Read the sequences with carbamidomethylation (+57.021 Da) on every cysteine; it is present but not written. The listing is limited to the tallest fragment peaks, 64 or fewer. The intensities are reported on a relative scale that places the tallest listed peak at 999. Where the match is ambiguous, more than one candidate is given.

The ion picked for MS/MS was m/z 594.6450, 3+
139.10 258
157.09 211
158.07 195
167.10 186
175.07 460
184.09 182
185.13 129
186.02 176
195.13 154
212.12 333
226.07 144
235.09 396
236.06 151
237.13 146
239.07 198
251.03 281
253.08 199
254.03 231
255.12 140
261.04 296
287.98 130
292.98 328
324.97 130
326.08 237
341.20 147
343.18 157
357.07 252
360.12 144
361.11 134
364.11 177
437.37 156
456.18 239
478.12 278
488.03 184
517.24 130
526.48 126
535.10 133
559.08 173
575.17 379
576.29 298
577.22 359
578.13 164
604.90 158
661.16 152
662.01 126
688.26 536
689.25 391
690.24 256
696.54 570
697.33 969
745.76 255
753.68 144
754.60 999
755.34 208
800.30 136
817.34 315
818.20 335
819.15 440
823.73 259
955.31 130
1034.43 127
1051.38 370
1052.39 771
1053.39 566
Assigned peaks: 175.07 y1 +R, 360.12 y3 +GQ, 688.26 y6 +LSQ, 817.34 y7 +E, 478.12 y8^2 +H, 1051.38 y9 +P, 526.48 y9^2, 696.54 y12^2 +ALR, 753.68 y13^2 +D, 818.20 y14^2 +K, 1034.43 y9-NH3, 287.98 b5^2 or y5^2, 575.17 y5 or b5, 800.30 y7-NH3 or a7
Candidates:
1) M[+15.9949]KDALRPHELSQGQR, probability 99%
Molecular formula: C73H124N26O24S
Calculated monoisotopic mass: 1780.9003 Da
Error: +7.2 ppm
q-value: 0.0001
Source protein: Uncharacterized protein ORF127 (ORF127, F1D1F0)
Location: 46-60
Observed mass: 1780.913 Da
Order not shown by the fragments: A4-R6, L10-Q12, G13-Q14

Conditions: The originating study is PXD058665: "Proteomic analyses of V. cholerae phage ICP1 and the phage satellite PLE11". The study covers Vibrio cholerae O1 biovar El Tor str. N16961 and Vibrio phage ICP1_2006_E. Sample details: strain: ICP1_2006_Dha_E deltaCRISPR deltacas2-3; material: purified ICP1 virions; genotype: PLE-negative host; treatment: infection with ICP1_2006_Dha_E deltaCRISPR deltacas2-3 at MOI 2.5. Proteins were proteolysed with trypsin. Fragmentation was carried out by HCD, with Orbitrap Fusion Lumos as the instrument. Fragment tolerance: 0.5 m/z.